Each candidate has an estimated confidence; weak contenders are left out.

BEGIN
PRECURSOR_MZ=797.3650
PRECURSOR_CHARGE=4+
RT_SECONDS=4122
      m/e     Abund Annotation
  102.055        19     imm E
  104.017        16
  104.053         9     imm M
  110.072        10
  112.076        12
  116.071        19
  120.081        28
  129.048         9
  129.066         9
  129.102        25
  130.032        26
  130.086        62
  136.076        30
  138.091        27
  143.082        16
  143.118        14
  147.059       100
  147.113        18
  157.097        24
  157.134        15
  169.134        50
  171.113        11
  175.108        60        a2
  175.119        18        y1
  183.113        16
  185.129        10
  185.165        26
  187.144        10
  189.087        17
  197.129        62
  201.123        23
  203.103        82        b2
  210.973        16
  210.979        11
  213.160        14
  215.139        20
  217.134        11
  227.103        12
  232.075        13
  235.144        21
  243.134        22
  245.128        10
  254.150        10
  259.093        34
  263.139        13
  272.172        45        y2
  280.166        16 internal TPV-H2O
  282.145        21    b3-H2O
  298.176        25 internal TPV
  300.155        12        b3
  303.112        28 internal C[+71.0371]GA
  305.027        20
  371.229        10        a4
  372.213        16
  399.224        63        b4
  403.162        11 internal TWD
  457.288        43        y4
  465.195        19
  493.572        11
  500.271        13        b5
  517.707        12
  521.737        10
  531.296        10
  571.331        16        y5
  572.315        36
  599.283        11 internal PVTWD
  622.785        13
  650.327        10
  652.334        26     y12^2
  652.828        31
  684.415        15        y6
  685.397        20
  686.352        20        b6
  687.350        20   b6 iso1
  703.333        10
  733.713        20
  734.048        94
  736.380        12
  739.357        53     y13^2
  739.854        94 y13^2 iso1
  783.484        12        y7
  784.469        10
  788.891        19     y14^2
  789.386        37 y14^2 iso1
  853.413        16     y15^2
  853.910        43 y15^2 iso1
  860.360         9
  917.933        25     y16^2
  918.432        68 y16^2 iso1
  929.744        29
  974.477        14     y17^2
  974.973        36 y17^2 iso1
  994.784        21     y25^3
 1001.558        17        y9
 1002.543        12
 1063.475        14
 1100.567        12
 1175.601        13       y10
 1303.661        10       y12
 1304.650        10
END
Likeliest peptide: TTPVTWDM[+15.9949]N[+0.9840]C[+71.0371]LEEVC[+71.0371]GAC[+71.0371]SMVINGKPR selected as M+2
Est. probability: 0.55
Not ruled out: TTPVTWDM[+15.9949]NC[+71.0371]LEEVC[+71.0371]GAC[+71.0371]SMVINGKPR selected as M+3 (prob. 0.30); TTPVTWDM[+15.9949]NC[+71.0371]LEEVC[+71.0371]GAC[+71.0371]SMVIN[+0.9840]GKPR selected as M+2 (prob. 0.05)
A deamidated peptide is hard to tell from a heavier isotope of the unmodified one.
Measured neutral mass: 3185.431 Da (M+2 peak)

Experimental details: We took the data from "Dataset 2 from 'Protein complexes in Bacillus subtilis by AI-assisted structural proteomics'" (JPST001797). The material is from Bacillus subtilis subsp. subtilis str. 168. Proteolytic enzyme: trypsin. The instrument was Q Exactive HF.